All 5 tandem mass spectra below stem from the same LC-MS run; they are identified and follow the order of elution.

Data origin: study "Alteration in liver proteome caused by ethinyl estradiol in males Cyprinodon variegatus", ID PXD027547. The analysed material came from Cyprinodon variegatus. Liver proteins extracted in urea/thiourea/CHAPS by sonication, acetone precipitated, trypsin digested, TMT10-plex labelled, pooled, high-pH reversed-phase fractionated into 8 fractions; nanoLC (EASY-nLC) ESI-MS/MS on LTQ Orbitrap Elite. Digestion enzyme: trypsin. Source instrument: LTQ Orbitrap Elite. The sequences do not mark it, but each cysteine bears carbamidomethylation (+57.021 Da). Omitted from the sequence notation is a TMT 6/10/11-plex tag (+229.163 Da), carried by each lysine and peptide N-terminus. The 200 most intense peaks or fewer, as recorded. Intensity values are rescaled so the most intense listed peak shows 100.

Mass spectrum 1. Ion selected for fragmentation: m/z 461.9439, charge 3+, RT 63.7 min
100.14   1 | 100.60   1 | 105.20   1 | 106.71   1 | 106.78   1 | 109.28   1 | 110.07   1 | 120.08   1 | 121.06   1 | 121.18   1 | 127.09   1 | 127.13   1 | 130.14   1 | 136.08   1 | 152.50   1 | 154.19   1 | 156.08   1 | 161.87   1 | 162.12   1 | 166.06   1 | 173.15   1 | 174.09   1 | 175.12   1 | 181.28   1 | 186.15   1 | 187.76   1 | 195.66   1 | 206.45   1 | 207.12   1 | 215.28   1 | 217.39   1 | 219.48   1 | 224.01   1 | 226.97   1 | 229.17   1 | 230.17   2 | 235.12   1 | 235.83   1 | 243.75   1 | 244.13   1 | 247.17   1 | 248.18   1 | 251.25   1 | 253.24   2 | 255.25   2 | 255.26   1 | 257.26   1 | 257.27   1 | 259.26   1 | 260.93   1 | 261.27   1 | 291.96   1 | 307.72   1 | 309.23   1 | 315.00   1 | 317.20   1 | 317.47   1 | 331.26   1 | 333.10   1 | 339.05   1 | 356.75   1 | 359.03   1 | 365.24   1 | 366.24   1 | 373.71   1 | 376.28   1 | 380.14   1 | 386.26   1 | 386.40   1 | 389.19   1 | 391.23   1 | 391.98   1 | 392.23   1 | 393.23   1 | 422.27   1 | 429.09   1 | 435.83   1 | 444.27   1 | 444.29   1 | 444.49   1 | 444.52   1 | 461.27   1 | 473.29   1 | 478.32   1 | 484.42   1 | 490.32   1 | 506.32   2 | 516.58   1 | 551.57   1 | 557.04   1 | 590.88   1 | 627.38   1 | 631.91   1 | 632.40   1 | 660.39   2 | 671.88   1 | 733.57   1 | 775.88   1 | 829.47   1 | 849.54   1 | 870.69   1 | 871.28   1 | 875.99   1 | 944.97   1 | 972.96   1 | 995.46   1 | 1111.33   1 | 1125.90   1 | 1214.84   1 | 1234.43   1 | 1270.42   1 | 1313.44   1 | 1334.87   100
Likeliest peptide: YLPGPHNK - high, 90%
Mods: only the fixed ones
Precursor error: +1.6 ppm
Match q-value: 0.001
Measured neutral mass: 1382.810 Da
Fragment assignments:
110.07 → imm. H
127.13 → reporter
130.14 → reporter
136.08 → imm. Y
230.17 → intact tag
365.24 → a1
366.24 → a1 iso1
376.28 → y1
391.23 → y5^2
393.23 → b1
473.29 → y2-NH3
478.32 → a2
490.32 → y2
506.32 → b2
627.38 → y3
632.40 → a4
660.39 → b4

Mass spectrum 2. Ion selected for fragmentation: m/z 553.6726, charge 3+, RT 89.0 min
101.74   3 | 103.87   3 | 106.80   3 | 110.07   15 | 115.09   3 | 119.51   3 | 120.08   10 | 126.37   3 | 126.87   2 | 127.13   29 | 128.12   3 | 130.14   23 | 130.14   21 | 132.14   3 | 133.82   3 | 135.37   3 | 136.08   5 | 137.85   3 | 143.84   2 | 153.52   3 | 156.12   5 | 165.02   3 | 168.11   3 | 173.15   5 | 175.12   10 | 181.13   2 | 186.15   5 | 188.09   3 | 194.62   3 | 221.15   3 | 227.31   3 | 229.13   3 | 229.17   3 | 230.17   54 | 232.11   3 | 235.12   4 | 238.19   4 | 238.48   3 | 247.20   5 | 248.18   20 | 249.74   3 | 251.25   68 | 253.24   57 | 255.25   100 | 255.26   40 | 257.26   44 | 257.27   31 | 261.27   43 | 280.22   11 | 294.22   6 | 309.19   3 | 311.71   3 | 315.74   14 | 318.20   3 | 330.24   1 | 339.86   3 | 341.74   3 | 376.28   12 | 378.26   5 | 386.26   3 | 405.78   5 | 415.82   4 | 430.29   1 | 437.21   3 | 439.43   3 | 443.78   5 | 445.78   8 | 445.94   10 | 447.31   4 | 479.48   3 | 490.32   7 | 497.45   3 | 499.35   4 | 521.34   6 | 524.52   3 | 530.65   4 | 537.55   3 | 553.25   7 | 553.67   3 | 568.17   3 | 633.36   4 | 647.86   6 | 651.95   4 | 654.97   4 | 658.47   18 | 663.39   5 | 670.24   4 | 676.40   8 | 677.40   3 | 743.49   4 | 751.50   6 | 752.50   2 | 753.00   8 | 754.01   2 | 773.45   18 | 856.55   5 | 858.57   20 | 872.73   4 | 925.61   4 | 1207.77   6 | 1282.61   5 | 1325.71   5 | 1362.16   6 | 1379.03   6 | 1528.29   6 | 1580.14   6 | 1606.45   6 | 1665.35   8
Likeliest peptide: KAPMPWNK - high, 90%
Mods: only the fixed ones
Precursor error: +0.8 ppm
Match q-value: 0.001
Measured neutral mass: 1657.996 Da
Fragment assignments:
127.13 → reporter
128.12 → reporter
130.14 → reporter
130.14 → reporter
230.17 → intact tag
294.22 → b1^2
376.28 → y1
378.26 → b3^2
443.78 → b4^2
490.32 → y2
553.67 → precursor^3
633.36 → b7-H2O^2
658.47 → b2
676.40 → y3
677.40 → y3 iso1
773.45 → y4

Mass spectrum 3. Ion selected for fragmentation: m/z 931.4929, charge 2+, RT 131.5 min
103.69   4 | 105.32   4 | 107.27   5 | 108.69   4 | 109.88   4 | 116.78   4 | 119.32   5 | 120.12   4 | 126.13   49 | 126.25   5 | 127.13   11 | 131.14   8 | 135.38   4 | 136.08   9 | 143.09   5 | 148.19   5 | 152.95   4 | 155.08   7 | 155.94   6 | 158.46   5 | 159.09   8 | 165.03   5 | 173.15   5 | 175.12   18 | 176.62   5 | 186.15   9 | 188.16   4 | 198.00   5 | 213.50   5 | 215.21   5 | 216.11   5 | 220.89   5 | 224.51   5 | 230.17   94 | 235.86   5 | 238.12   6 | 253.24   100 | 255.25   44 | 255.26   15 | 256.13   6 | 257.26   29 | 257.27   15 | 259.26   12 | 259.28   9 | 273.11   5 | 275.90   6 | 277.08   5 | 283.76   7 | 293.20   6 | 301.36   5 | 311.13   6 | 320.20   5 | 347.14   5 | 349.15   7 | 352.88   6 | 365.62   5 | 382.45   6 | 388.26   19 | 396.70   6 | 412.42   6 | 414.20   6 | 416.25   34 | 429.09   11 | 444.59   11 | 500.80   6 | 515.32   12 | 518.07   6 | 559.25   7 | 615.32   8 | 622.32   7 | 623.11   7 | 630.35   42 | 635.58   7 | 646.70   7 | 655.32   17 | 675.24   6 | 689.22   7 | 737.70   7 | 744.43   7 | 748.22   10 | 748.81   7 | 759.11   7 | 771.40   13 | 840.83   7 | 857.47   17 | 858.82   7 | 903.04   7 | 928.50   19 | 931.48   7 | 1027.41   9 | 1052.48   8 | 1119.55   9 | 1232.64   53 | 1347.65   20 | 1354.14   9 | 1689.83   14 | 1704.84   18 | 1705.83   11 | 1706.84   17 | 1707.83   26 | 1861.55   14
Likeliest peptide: WVDLGGAYVGPTQNR - very high, 99%
Mods: only the fixed ones
Precursor error: +1.5 ppm
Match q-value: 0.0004
Measured neutral mass: 1860.971 Da
Fragment assignments:
126.13 → reporter
127.13 → reporter
131.14 → reporter
136.08 → imm. Y
159.09 → imm. W
175.12 → y1
230.17 → intact tag
238.12 → GPT-H2O internal
256.13 → GPT internal
349.15 → GGAY internal
388.26 → a1
416.25 → b1
515.32 → b2
615.32 → y5
630.35 → b3
655.32 → y6-NH3
771.40 → y7
857.47 → b6
928.50 → b7
1119.55 → y11
1232.64 → y12
1347.65 → y13

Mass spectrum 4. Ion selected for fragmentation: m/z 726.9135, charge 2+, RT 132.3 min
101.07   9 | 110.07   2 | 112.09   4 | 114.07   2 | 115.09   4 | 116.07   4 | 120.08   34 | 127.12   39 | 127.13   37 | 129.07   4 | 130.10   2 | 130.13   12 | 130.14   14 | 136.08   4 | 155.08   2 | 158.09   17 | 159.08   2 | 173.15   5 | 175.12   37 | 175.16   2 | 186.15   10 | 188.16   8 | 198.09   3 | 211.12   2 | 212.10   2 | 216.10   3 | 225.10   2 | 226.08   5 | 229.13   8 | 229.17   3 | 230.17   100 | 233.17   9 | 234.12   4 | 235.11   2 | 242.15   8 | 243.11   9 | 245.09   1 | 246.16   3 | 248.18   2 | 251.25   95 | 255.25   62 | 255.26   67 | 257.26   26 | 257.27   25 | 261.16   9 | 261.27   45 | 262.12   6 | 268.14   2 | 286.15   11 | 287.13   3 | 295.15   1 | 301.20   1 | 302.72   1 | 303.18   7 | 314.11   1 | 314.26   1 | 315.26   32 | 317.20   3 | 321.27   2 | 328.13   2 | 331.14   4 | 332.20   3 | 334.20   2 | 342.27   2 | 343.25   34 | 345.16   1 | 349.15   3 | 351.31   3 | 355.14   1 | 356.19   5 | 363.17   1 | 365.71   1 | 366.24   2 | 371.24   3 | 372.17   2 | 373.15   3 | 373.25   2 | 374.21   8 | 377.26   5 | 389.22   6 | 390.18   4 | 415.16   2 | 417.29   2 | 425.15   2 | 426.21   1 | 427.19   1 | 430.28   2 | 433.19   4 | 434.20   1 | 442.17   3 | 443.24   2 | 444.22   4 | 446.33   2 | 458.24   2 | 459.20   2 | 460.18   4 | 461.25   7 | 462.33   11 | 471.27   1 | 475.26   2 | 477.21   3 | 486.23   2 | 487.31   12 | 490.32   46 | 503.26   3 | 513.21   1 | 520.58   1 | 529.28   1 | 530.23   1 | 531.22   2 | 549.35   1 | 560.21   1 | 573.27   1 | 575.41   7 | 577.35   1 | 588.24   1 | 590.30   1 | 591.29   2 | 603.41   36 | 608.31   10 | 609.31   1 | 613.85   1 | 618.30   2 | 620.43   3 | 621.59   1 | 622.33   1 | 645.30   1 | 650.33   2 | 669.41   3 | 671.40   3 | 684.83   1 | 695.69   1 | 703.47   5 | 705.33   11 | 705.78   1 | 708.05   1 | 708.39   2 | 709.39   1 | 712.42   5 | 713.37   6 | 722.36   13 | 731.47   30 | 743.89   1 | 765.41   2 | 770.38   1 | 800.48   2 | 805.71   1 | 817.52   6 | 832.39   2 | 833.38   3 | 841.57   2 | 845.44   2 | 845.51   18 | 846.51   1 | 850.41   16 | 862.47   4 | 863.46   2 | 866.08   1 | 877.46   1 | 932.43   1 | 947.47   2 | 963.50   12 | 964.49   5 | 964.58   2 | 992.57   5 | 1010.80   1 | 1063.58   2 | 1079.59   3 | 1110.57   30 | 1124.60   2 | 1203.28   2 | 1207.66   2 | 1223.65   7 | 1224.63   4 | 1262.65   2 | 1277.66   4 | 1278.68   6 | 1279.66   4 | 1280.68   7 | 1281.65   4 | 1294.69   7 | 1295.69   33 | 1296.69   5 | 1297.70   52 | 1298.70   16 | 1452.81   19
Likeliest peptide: LFLQNFSAGAR - very high, 99%
Mods: only the fixed ones
Precursor error: +2.5 ppm
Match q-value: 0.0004
Measured neutral mass: 1451.812 Da
Fragment assignments:
101.07 → imm. Q
112.09 → imm. R-NH3
120.08 → imm. F
127.12 → reporter
127.13 → reporter
130.13 → reporter
130.14 → reporter
158.09 → y1-NH3
175.12 → y1
198.09 → SAG-H2O internal
216.10 → SAG internal
229.13 → y2-NH3
230.17 → intact tag
246.16 → y2
286.15 → y3-NH3
287.13 → SAGA internal
303.18 → y3
315.26 → a1
331.14 → NFS-H2O internal
343.25 → b1
349.15 → NFS internal
356.19 → LQN internal
363.17 → FSAG internal
374.21 → y4
389.22 → FLQ internal
390.18 → QNF internal
443.24 → y5-H2O
444.22 → y5-NH3
461.25 → y5
462.33 → a2
477.21 → QNFS internal
490.32 → b2
503.26 → FLQN internal
575.41 → a3
590.30 → y6-H2O
591.29 → y6-NH3
603.41 → b3
608.31 → y6
609.31 → y6 iso1
703.47 → a4
705.33 → y7-NH3
722.36 → y7
731.47 → b4
817.52 → a5
833.38 → y8-NH3
845.51 → b5
846.51 → b5 iso1
850.41 → y8
963.50 → y9
964.58 → a6
992.57 → b6
1110.57 → y10
1207.66 → b9
1452.81 → precursor

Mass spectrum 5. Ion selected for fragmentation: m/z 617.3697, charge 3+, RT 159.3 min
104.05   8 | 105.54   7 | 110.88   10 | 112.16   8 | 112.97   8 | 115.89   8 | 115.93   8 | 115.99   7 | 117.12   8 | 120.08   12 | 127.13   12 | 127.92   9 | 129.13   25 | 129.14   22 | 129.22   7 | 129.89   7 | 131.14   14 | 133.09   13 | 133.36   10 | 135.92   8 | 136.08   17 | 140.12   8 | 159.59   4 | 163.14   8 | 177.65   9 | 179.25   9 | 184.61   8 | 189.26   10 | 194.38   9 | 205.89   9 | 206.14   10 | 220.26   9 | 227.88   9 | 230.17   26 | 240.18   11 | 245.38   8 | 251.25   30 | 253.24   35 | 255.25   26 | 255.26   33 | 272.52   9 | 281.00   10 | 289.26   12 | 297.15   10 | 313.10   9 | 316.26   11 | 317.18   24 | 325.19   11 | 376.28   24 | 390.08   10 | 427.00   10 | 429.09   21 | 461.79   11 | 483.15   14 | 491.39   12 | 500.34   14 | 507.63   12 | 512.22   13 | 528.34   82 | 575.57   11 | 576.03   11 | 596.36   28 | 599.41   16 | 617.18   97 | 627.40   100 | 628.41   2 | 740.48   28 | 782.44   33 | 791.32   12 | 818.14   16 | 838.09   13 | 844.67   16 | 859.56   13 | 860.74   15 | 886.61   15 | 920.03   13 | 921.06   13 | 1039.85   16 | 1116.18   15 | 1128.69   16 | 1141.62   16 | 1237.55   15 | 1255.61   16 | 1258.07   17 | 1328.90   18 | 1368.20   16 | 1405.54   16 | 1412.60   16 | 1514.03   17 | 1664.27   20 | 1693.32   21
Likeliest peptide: GAGLVLQTVWGYK - very high, 99%
Mods: only the fixed ones
Precursor error: +0.3 ppm
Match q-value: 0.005
Measured neutral mass: 1849.087 Da
Fragment assignments:
127.13 → reporter
129.13 → reporter
129.14 → reporter
131.14 → reporter
136.08 → imm. Y
230.17 → intact tag
376.28 → y1
500.34 → a4
528.34 → b4
596.36 → y3
599.41 → a5
627.40 → b5
628.41 → b5 iso1
740.48 → b6
782.44 → y4